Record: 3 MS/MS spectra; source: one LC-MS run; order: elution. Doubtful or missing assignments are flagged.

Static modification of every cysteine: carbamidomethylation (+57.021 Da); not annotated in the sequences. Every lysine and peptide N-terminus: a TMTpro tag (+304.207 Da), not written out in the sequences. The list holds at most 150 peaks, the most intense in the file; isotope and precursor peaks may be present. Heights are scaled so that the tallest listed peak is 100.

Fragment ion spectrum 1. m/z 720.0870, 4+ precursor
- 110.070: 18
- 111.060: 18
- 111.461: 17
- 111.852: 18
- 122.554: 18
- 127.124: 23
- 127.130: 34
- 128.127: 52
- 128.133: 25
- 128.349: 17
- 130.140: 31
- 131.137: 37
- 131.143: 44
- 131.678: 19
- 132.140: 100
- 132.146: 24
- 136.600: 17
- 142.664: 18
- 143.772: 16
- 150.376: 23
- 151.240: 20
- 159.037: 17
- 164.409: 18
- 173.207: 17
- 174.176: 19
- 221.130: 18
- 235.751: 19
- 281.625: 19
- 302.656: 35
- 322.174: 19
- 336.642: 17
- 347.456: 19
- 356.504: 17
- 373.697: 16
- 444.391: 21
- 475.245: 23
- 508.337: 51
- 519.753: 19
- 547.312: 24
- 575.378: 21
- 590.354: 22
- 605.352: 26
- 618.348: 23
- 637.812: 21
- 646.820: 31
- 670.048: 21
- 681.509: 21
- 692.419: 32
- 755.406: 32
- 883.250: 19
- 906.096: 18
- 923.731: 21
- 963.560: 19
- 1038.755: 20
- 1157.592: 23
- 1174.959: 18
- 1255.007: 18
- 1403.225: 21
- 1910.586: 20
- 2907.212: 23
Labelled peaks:
508.34 y2
692.42 y4
547.31 b3
618.35 b4
755.41 b5
475.25 b7 2+
646.82 b10 2+
637.81 b10-H2O 2+
590.35 a4
110.07 immonium H
127.12 reporter ion
127.13 reporter ion
128.13 reporter ion
128.13 reporter ion
130.14 reporter ion
131.14 reporter ion
131.14 reporter ion
132.14 reporter ion
132.15 reporter ion
Leading candidate: GGQAHHGTQNPSQDQGNS[Phospho]PSGK (favoured, 65%); else GGQAHHGTQNPS[Phospho]QDQGNSPSGK (outside chance, 20%); else GGQAHHGT[Phospho]QNPSQDQGNSPSGK (outside chance, 5%)
The fragments leave the site open.

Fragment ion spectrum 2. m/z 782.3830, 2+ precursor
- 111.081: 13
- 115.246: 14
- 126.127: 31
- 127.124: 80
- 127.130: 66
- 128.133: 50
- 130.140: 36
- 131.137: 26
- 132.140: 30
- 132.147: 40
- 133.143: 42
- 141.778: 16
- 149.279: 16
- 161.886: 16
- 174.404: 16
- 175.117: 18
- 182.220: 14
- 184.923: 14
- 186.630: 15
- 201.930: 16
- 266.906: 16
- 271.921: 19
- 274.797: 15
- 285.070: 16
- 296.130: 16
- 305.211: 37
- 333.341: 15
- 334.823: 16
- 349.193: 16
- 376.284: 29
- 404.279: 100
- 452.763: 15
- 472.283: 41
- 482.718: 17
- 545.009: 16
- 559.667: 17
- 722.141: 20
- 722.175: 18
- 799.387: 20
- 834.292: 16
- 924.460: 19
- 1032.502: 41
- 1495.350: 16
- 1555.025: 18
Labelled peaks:
175.12 y1
472.28 y4
799.39 y7
404.28 b1
376.28 a1
126.13 reporter ion
127.12 reporter ion
127.13 reporter ion
128.13 reporter ion
130.14 reporter ion
131.14 reporter ion
132.14 reporter ion
132.15 reporter ion
133.14 reporter ion
Leading candidate: VPPS[Phospho]PDDLPSR (probable, 90%)

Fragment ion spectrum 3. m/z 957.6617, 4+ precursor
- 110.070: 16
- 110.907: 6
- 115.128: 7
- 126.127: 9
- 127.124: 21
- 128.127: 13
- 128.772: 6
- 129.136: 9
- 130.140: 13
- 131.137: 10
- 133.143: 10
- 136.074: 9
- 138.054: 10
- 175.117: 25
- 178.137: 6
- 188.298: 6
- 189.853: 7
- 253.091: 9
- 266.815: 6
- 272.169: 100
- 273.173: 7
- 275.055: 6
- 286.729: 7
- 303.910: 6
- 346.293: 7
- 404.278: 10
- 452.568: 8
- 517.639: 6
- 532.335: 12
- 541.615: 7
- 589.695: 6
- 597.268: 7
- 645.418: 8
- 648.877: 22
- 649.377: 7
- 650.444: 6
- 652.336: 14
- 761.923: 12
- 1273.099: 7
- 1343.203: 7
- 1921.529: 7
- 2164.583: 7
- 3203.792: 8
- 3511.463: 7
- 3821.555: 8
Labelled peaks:
175.12 y1
272.17 y2
404.28 b1
532.34 b2
645.42 b3
648.88 b9 2+
761.92 b11 2+
253.09 int HD
652.34 int PVSRPD
110.07 immonium H
136.07 immonium Y
126.13 reporter ion
127.12 reporter ion
128.13 reporter ion
129.14 reporter ion
130.14 reporter ion
131.14 reporter ion
133.14 reporter ion
273.17 y2 isotope
649.38 b9 2+ isotope
Leading candidate: VQIPVSRPDPEPVS[Phospho]DNEEDS[Phospho]YDEEIHDPR (outside chance, 30%); else VQIPVSRPDPEPVSDNEEDS[Phospho]Y[Phospho]DEEIHDPR (outside chance, 30%); else VQIPVSRPDPEPVS[Phospho]DNEEDSY[Phospho]DEEIHDPR (outside chance, 30%)
The fragments leave the site open.

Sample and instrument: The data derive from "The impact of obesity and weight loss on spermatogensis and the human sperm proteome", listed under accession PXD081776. Organism of origin: Homo sapiens. The digestion used trypsin. Mass spectrometer: Q Exactive. Fragmentation method: HCD.